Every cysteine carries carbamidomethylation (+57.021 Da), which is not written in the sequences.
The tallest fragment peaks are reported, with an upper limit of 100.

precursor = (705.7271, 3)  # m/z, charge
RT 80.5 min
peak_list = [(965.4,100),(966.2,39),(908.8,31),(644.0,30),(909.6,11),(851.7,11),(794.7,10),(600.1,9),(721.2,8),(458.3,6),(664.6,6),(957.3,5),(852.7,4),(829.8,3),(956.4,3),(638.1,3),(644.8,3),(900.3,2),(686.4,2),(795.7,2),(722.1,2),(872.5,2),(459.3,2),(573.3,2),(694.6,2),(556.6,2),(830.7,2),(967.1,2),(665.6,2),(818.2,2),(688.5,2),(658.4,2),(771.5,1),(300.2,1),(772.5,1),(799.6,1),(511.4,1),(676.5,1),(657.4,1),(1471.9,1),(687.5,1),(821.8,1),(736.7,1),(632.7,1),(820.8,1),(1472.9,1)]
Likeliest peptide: SVLNNFIESPSKLLDTPIK (99%)
PTMs: none; Cleavages seen: 10 of 18; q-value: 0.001; From protein: Methylcytosine dioxygenase TET2 (TET2, Q6N021); Organism: Homo sapiens; Neutral mass: 2114.159 Da; Peptide ends: one end was not made by the enzyme; Order taken from the database: S1-V2, S9-L13, T16-K19
Peak labels: 458.3 (y4), 459.3 (y4 isotope), 573.3 (y5), 600.1 (y11++), 644.0 (y17+++), 664.6 (y12++), 686.4 (y6), 687.5 (y6 isotope), 721.2 (y13++), 794.7 (y14++), 829.8 (b15++), 851.7 (y15++), 908.8 (y16++), 965.4 (y17++)

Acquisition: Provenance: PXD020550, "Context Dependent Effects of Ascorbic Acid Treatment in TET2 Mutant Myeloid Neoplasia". The material is from Homo sapiens. The protease here was trypsin. Instrument: LTQ Orbitrap Elite; fragmentation: CID. The fragment scans are low resolution (about ±0.5 m/z).